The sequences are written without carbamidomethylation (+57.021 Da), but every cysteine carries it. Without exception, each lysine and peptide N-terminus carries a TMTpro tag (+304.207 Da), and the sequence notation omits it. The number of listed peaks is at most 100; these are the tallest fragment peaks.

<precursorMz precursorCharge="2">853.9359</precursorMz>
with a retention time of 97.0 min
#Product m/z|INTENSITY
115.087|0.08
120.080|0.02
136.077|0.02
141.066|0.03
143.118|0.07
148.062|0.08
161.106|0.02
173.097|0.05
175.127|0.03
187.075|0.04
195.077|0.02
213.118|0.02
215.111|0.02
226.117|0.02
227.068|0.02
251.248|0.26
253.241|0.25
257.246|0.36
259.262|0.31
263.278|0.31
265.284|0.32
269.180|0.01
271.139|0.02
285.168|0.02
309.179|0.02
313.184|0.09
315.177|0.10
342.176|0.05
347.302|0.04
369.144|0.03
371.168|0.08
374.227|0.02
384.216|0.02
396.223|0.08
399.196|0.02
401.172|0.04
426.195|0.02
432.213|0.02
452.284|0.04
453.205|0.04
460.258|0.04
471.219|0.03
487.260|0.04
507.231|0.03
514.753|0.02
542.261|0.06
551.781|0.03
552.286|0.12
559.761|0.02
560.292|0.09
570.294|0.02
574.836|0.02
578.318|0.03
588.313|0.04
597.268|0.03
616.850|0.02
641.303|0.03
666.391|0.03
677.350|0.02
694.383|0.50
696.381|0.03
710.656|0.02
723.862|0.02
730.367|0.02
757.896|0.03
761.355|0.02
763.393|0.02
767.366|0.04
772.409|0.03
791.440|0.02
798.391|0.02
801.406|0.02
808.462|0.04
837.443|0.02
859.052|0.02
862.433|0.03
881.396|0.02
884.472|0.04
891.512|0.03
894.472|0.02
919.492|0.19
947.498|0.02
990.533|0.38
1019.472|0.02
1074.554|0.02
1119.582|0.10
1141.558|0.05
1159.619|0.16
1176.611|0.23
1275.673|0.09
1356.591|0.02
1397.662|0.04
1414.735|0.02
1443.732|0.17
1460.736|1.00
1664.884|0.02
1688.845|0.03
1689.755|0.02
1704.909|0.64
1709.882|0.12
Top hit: FQNPQAEGVNAVE
Chance of being right: 0.99
Mods: only the fixed ones; Chemical formula: C68[13C]7H116N18[15N]2O25; Mass error: -1.4 ppm; Intensity explained: 37%; Cleavages seen: 10 of 12; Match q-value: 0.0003; Measured neutral mass: 1705.857 Da; Specificity: one end was not made by the enzyme; Order taken from the database: Q2-N3, N10-A11
Assignments: y1 at 148.062 | y4 at 432.213 | b1 at 452.284 | b3 at 694.383 | b4 at 791.440 | b5 at 919.492 | b6 at 990.533 | b7 at 1119.582 | b8 at 1176.611 | b9 at 1275.673 | b11 at 1460.736 | y6-H2O at 570.294 | b3-NH3 at 677.350 | b11-NH3 at 1443.732 | a3 at 666.391 | int(GVN) at 271.139 | int(GVNA) at 342.176 | imm. F at 120.080

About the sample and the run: Sample organism: Cricetulus griseus. Sample conditions: run type: fraction series; strain: CHO-K1 GS; material: cells; extract: tryptic peptides, high pH reversed-phase fraction; fraction: fraction 1. Digestion: trypsin. Mass spectrometer: timsTOF Pro.